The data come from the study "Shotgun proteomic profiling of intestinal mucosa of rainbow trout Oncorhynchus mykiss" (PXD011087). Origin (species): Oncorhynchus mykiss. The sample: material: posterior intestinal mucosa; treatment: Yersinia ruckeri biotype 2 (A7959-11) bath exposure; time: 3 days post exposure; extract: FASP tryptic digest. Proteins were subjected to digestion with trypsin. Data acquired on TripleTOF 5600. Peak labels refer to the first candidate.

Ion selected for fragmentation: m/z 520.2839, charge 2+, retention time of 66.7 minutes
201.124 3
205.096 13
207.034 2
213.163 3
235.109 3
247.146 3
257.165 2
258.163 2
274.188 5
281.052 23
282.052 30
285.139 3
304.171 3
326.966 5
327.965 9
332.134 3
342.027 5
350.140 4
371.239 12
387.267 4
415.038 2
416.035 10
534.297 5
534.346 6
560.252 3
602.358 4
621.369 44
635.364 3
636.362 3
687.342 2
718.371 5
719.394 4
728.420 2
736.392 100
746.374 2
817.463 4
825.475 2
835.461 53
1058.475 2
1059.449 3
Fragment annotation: 205.096 b2+, 235.109 internal SF, 257.165 y2-NH3+, 274.188 y2+, 304.171 b3+, 387.267 y3+, 534.346 y4+, 621.369 y5+, 736.392 y6+, 817.463 y7-H2O+, 835.461 y7+
Top hit: GFVDSFLVR 0.99
PTMs: none; Formula: C49H74N12O13; Share of listed intensity explained: 60%; Bonds covered: 6 of 8; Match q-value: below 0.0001; Residues whose order the peaks leave open: G1-F2, V8-R9